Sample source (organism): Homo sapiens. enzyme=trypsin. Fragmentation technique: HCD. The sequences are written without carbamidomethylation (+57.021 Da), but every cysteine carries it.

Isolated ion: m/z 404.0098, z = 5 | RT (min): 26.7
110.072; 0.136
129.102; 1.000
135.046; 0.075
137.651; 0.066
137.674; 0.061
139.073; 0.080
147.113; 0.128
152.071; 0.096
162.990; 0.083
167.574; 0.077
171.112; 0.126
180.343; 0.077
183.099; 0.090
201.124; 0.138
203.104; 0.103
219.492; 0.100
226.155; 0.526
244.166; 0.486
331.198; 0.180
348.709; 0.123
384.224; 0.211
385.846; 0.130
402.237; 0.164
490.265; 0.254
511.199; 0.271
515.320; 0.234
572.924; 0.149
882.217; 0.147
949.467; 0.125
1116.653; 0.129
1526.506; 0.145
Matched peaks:
* 110.07 = imm. H
* 129.10 = y1-H2O
* 147.11 = y1
* 171.11 = a2
* 226.16 = y2-H2O
* 244.17 = y2
* 331.20 = y3
* 384.22 = y4-H2O
* 402.24 = y4
* 490.27 = y9 2+
* 511.20 = internal-PM[+15.9949]EH
* 515.32 = y5
Top candidate: TPM[+15.9949]EHVTPKPETHLASPK 0.90
Chemical formula: C88H142N24O28S
Theoretical neutral mass: 2015.0146 Da
Mass error: -1.0 ppm
Matched intensity: 65%
Bond coverage: 6 of 17
Organism: Homo sapiens
Measured neutral mass: 2015.013 Da
Order not fixed by the main ion series: T1-K9, P10-H13